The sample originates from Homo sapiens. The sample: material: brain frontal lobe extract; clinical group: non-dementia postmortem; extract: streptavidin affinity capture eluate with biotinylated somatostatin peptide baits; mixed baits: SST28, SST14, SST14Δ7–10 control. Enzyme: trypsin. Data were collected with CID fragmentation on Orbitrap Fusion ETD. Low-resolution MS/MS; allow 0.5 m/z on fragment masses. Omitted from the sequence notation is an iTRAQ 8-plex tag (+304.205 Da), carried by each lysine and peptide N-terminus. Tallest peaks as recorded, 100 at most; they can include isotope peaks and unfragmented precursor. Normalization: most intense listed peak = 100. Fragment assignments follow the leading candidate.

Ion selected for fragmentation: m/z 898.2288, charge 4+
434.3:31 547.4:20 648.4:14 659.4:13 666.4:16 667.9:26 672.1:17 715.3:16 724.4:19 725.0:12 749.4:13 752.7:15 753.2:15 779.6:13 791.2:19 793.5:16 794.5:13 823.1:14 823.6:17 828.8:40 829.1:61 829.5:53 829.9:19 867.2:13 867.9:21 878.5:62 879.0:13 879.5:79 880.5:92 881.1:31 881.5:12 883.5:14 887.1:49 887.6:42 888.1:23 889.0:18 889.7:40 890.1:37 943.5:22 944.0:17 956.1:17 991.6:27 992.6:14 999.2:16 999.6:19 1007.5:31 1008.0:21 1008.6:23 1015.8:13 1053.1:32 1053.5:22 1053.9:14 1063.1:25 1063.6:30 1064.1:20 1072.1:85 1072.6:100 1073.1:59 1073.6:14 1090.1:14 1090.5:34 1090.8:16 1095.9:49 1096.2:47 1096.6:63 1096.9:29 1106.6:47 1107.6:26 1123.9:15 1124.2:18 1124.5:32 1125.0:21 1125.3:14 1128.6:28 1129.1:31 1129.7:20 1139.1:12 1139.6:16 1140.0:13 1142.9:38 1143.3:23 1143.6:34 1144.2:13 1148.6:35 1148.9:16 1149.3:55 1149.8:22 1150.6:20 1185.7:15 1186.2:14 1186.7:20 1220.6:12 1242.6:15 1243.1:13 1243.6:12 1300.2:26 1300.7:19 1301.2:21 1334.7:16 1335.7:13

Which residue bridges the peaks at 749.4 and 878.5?
gap=129.1; residue=glutamate (E); residue mass=129.0

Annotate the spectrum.
y12^2+	887.1
y13^2+	943.5
y14^2+	1007.5
y15^2+	1072.1
y16^2+	1129.1
y17^2+	1185.7
y18^2+	1242.6
y18^3+	829.1
y19^2+	1300.2
y24^3+	1053.1
b1	434.3
b2	547.4
b3	648.4
b4	749.4
b5	878.5
b6	991.6
b7	1106.6
b8	1220.6
b9	1334.7
b6 iso1	992.6
b7 iso1	1107.6
b9 iso1	1335.7

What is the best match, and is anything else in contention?
ELTTEIDNNIEQISSYKSEITELRR - 99%

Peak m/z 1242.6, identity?
Ion: y18^2+. m/z: 1242.6. Corresponds to the last 18 residues (NNIEQISSYKSEITELRR), charge 2+.

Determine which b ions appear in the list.
b1, b2, b3, b4, b5, b6, b7, b8 and b9.